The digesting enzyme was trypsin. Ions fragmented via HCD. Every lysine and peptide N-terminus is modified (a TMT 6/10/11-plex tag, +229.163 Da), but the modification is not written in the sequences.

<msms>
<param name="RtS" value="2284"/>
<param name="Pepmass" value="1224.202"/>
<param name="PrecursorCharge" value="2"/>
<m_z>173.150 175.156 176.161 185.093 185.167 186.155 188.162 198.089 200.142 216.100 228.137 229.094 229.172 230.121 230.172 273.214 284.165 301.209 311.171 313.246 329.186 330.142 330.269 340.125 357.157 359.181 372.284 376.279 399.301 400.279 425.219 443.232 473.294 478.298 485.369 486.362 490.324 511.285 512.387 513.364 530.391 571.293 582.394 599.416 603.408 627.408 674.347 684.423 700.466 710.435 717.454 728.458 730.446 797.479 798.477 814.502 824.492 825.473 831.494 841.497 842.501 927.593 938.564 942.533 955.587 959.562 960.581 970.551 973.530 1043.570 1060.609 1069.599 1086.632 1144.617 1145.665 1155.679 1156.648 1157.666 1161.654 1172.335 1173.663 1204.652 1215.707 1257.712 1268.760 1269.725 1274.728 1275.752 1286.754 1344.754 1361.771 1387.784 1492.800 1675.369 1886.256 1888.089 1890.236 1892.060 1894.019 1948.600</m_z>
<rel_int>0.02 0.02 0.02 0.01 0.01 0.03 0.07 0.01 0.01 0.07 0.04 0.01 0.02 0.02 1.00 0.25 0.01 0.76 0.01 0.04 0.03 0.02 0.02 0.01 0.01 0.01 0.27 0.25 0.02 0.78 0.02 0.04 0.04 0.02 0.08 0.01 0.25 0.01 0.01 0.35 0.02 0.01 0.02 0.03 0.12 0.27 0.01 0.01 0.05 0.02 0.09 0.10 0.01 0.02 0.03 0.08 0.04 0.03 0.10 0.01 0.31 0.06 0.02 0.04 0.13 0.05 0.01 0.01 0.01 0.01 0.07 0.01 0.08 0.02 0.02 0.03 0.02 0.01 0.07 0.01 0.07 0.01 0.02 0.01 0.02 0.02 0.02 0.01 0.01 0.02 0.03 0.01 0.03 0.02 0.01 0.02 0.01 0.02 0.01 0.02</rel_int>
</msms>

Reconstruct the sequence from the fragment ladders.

The precursor ion (m/z 1224.202, charge 2+) has a neutral mass of 2446.389 Da.

y ladder, read from the C-terminal end, beginning with water plus a proton (19.018):
y1 376.279: +357.261 = K(+229.16)
y2 490.324: +114.045 = N
y3 603.408: +113.084 = L/I
y4 717.454: +114.046 = N
y5 831.494: +114.040 = N
y6 959.562: +128.068 = Q
y7 1060.609: +101.047 = T
y8 1161.654: +101.045 = T
y9 1274.728: +113.074 = L/I
y10 1361.771: +87.043 = S
y11 1492.800: +131.029 = M
Subtracting the last y ion from MH+: 954.60 = a gap, left open

From the N-terminus, the b series, with one proton (1.007) as its origin:
b1 301.209: +300.202 = A with the terminal +229.16
b2 400.279: +99.070 = V
b3 513.364: +113.085 = L/I
b4 627.408: +114.044 = N
b5 728.458: +101.050 = T
b6 842.501: +114.043 = N
b7 955.587: +113.086 = L/I
b8 1086.632: +131.045 = M
b9 1173.663: +87.031 = S
b10 1286.754: +113.091 = L/I
b11 1387.784: +101.030 = T

The peptide AVINTNIMSLTTQNNLNK is the match, with a theoretical mass of 2446.362 Da. Note that the steps do not separate L from I.

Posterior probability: 99%
Peak identities:
| m/z | ion |
|---|---|
| 198.089 | internal NT-H2O |
| 200.142 | internal IN-CO |
| 216.100 | internal NT |
| 228.137 | internal IN |
| 229.094 | internal NN |
| 230.172 | tag ion |
| 273.214 | a(1) |
| 301.209 | b(1) |
| 311.171 | internal INT-H2O |
| 329.186 | internal INT |
| 330.142 | internal NTN |
| 357.157 | internal QNN |
| 359.181 | internal NIM |
| 372.284 | a(2) |
| 376.279 | y(1) |
| 400.279 | b(2) |
| 443.232 | internal INTN |
| 473.294 | y(2)-NH3 |
| 485.369 | a(3) |
| 490.324 | y(2) |
| 513.364 | b(3) |
| 599.416 | a(4) |
| 603.408 | y(3) |
| 627.408 | b(4) |
| 700.466 | a(5) |
| 717.454 | y(4) |
| 728.458 | b(5) |
| 814.502 | a(6) |
| 824.492 | b(6)-H2O |
| 825.473 | b(6)-NH3 |
| 831.494 | y(5) |
| 842.501 | b(6) |
| 927.593 | a(7) |
| 938.564 | b(7)-NH3 |
| 942.533 | y(6)-NH3 |
| 955.587 | b(7) |
| 959.562 | y(6) |
| 1043.570 | y(7)-NH3 |
| 1060.609 | y(7) |
| 1069.599 | b(8)-NH3 |
| 1086.632 | b(8) |
| 1144.617 | y(8)-NH3 |
| 1145.665 | a(9) |
| 1156.648 | b(9)-NH3 |
| 1161.654 | y(8) |
| 1173.663 | b(9) |
| 1257.712 | y(9)-NH3 |
| 1269.725 | b(10)-NH3 |
| 1274.728 | y(9) |
| 1286.754 | b(10) |
| 1344.754 | y(10)-NH3 |
| 1361.771 | y(10) |
| 1387.784 | b(11) |
| 1492.800 | y(11) |